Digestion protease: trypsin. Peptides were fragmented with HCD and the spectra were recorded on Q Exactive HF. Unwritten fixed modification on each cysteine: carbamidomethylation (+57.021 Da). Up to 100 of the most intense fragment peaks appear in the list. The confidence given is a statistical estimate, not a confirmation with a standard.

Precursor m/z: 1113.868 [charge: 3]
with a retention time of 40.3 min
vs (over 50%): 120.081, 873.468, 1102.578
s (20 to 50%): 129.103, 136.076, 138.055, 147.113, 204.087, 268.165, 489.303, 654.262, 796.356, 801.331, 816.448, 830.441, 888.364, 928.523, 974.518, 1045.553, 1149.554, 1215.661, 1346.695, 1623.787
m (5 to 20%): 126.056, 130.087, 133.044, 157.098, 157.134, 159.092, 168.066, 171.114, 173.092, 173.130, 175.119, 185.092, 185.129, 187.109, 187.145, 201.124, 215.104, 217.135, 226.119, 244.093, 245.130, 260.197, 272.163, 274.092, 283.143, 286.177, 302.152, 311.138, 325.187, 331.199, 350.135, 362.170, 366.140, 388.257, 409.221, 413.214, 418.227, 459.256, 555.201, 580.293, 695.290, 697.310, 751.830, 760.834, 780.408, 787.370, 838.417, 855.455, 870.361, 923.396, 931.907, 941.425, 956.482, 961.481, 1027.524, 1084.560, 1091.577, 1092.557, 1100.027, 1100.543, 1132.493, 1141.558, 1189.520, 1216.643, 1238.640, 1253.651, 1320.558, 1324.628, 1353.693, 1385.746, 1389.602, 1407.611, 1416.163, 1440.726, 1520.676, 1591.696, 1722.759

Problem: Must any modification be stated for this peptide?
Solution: Modifications to report: none.

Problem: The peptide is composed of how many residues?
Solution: Number of residues: 32.

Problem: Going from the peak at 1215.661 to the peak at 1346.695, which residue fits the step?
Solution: gap=131.034; residue=methionine (M); residue mass=131.040

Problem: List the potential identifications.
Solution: HDGNMVFSPFGMSLAMTGLMLGATGPTETQIK
Estimated probability: 99%

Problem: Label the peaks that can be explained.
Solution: y11 1102.578 | y8 873.468 | imm F 120.081 | y9 974.518 | y12 1215.661 | b8 888.364 | y10 1045.553 | b7 801.331 | y7 816.448 | b6 654.262 | b15^2 796.356 | y1-18 129.103 | y4 489.303 | y13 1346.695 | y1 147.113 | b15 1591.696 | b10 1132.493 | b8-18 870.361 | b12 1320.558 | b14-18^2 751.830 | internal SLA 272.163 | internal SL 201.124 | b14 1520.676 | b11 1189.520 | b18-18^2 931.907 | internal SP-28 157.098 | internal AT 173.092 | y1-17 130.087 | internal LA 185.129 | y11-18 1084.560 | internal LA-28 157.134 | internal SP 185.092 | b16 1722.759 | b13-18^2 695.290 | internal GL 171.114 | internal PF 245.130 | internal PF-28 217.135 | internal PFG 302.152 | b5 555.201 | y3 388.257 | b14^2 760.834 | y8-18 855.455 | internal SL-28 173.130 | y2 260.197

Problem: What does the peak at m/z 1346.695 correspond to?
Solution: m/z 1346.695 = y13; the last 13 residues (MLGATGPTETQIK), charge 1+.